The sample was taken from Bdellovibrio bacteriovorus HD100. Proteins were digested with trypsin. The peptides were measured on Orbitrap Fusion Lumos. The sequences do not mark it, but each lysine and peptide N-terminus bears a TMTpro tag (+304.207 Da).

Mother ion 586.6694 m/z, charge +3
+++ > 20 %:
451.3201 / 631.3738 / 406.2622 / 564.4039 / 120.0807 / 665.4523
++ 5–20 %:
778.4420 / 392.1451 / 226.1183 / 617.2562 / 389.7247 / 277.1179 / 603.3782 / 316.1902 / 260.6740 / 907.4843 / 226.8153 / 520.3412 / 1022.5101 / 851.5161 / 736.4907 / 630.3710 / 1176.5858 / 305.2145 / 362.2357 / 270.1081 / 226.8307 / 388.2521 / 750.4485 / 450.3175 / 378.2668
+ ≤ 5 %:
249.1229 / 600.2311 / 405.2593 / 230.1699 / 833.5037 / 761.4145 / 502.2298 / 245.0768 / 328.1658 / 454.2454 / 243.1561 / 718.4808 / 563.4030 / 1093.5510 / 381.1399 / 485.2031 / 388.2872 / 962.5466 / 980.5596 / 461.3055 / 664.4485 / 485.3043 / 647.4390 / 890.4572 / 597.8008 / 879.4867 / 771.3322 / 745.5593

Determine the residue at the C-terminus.
The residue is lysine (K).

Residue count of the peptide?
Residues: 10.

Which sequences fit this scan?
TPQFEDATIK (0.99)

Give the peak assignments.
120.0807: immonium F, 226.1183: int. PQ, 245.0768: int. ED, 249.1229: int. FE-CO, 277.1179: int. FE, 305.2145: whole tag, 378.2668: a1, 392.1451: int. FED, 406.2622: b1, 451.3201: y1, 485.3043: b2-H2O, 502.2298: int. PQFE, 564.4039: y2, 603.3782: a3, 617.2562: int. PQFED, 631.3738: b3, 647.4390: y3-H2O, 665.4523: y3, 718.4808: y4-H2O, 736.4907: y4, 750.4485: a4, 761.4145: b4-NH3, 778.4420: b4, 833.5037: y5-H2O, 851.5161: y5, 879.4867: a5, 890.4572: b5-NH3, 907.4843: b5, 962.5466: y6-H2O, 980.5596: y6, 1022.5101: b6, 1093.5510: b7, 1176.5858: b8-H2O

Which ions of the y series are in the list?
y1, y2, y3, y4, y5 and y6.

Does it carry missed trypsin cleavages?
No missed cleavages.